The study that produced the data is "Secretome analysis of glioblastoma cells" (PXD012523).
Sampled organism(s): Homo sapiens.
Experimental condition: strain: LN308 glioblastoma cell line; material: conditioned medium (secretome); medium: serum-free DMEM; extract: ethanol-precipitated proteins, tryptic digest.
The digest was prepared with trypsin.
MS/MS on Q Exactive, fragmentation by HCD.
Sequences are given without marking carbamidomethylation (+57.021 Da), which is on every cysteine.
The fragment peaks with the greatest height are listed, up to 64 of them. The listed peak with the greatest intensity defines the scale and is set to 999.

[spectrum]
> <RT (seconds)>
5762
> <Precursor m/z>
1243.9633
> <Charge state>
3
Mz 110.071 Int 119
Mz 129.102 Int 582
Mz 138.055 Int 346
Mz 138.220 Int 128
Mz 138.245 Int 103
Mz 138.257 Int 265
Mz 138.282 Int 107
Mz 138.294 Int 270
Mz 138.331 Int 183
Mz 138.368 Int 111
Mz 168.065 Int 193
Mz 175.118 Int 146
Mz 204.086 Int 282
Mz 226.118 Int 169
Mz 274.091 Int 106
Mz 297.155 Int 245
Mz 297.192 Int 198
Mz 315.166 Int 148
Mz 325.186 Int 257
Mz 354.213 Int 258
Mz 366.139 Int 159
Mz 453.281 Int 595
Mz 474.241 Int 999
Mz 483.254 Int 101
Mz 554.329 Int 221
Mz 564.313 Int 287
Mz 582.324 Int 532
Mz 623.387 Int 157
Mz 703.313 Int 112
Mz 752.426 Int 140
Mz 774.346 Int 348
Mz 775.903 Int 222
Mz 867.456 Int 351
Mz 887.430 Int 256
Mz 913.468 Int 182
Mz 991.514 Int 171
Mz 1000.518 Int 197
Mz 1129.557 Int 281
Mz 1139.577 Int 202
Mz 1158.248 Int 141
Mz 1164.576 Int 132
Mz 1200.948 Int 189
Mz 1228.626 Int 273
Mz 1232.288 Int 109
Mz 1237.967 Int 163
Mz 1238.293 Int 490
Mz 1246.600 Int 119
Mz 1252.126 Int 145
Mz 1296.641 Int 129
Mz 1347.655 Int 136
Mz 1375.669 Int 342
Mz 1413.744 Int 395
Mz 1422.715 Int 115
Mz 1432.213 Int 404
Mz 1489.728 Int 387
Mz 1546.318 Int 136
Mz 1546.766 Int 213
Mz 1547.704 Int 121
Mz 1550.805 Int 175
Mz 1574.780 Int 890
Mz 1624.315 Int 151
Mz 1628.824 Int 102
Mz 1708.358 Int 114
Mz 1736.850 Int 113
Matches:
* [Acetyl]-SKGPAVGIDLGTTYSCVGVFQHGKVEIIANDQGNR (98%)
Mods: acetylation on the N-terminus
Theoretical neutral mass: 3728.8581 Da
Mass error: +2.7 ppm
Explained intensity: 65%
Bond coverage: 22 of 34
Neutral mass: 3728.868 Da
Fragment annotation:
175.118	y1
474.241	y4
703.313	y6
774.346	y7
887.430	y8
1000.518	y9
1129.557	y10
1228.626	y11
1413.744	y13
1550.805	y14
775.903	y14^2+
913.468	y16^2+
991.514	y18^2+
1164.576	y21^2+
1296.641	y23^2+
1375.669	y25^2+
1432.213	y26^2+
1574.780	y29^2+
1624.315	y30^2+
1708.358	y32^2+
1736.850	y33^2+
1158.248	y33^3+
1200.948	y34^3+
315.166	b3
483.254	b5
582.324	b6
752.426	b8
867.456	b9
1628.824	b31^2+
297.155	b3-H2O
564.313	b6-H2O
554.329	a6
1237.967	precursor-H2O^3+
1238.293	precursor-NH3^3+
226.118	int GPA
325.186	int GPAV
354.213	int KGPA
110.071	immonium H